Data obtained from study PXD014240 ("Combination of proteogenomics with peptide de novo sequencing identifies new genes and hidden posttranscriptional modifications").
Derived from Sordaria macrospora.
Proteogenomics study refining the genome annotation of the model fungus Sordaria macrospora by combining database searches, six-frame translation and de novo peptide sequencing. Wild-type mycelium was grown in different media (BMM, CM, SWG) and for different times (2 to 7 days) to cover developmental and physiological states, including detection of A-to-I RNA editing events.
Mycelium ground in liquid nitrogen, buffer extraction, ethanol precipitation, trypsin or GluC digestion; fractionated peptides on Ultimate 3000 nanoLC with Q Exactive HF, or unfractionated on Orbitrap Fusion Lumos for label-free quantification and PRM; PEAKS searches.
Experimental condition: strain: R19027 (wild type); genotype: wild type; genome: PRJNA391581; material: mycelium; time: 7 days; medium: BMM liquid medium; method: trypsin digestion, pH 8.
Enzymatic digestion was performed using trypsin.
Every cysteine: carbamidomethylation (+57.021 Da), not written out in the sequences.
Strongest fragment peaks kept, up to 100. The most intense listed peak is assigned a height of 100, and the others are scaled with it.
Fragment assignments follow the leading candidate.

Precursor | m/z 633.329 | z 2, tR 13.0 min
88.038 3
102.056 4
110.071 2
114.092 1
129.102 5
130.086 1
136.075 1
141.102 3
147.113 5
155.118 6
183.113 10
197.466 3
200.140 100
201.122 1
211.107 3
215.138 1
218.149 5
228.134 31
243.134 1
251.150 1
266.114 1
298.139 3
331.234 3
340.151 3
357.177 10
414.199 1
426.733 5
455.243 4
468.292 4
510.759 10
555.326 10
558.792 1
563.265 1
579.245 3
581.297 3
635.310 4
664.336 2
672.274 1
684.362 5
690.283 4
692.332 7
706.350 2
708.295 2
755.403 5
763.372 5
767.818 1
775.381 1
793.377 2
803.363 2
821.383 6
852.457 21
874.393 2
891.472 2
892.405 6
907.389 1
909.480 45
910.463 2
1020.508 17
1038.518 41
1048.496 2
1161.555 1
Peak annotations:
y1 +K 147.113
y2 +A 218.149
y3 +L 331.234
y4 +H 468.292
y5 +S 555.326
y6 +E 684.362
y7 +A 755.403
y8 +P 852.457
y8++ 426.733
y9 +G 909.480
y9++ 455.243
y10 +E 1038.518
b2 +NI 228.134
b3 +E 357.177
b4 +G 414.199
b10 1048.496
y1-H2O 129.102
y1-NH3 130.086
y2-NH3 201.122
y9-H2O 891.472
y10-H2O 1020.508
y10-H2O++ 510.759
b2-NH3 211.107
b3-NH3 340.151
a2 200.140
internal IE-CO 215.138
internal IE 243.134
internal HL 251.150
internal PAE 298.139
internal PAESHL 635.310
E immonium 102.056
H immonium 110.071
Sequence: NIEGPAESHLAK [secure, 99%]
Elemental formula: C54H88N16O19; Matched intensity: 81%; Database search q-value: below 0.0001; Taxon: Sordaria macrospora; Observed mass: 1264.643 Da; Order taken from the database: N1-I2